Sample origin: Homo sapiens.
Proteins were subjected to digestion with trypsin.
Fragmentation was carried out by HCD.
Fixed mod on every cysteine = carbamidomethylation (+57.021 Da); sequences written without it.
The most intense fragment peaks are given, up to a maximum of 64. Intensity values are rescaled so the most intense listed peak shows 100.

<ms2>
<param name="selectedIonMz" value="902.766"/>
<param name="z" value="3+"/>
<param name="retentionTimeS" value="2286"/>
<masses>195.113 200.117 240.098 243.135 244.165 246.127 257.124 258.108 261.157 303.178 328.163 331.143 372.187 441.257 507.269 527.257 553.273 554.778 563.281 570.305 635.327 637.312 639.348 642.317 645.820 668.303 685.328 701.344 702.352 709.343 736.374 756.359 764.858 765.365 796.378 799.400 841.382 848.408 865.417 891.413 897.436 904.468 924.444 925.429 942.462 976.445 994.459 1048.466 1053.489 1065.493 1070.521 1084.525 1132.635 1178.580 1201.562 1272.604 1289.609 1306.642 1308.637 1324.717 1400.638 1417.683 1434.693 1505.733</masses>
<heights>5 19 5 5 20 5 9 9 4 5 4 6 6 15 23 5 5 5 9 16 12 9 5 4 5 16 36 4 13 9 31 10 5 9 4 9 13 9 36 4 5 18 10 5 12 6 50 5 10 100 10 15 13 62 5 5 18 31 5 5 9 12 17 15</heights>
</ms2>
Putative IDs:
#1 (carb)-RLQEDKEQMAQQLAEETQGFQR | 0.99
Molecular formula: C111H180N36O41S
Protein: Plectin (PLEC, Q15149)
Protein positions: 2482-2503
Organism: Homo sapiens
Measured neutral mass: 2705.276 Da
Order not fixed by the main ion series: L2-Q3, K6-E7, G19-F20, Q21-R22
Ions assigned: b1 (200.117), QE-H2O internal (240.098), QQ internal (257.124), QE internal (258.108), y2 (303.178), AQQ internal (328.163), QMA internal (331.143), b3 (441.257), y4 (507.269), b8-NH3²⁺ (527.257), b4-NH3 (553.273), b4 (570.305), y5 (635.327), b5-NH3 (668.303), b5 (685.328), y12-NH3²⁺ (709.343), y6 (736.374), b12-NH3²⁺ (756.359), b12²⁺ (764.858), b14-NH3²⁺ (848.408), y7 (865.417), b7-H2O (924.444), b7-NH3 (925.429), b7 (942.462), y8-H2O (976.445), y8 (994.459), y9-NH3 (1048.466), b8-NH3 (1053.489), y9 (1065.493), b8 (1070.521), y10 (1178.580), b9 (1201.562), b10 (1272.604), y11-NH3 (1289.609), y11 (1306.642), y12-NH3 (1417.683), y12 (1434.693), y13 (1505.733)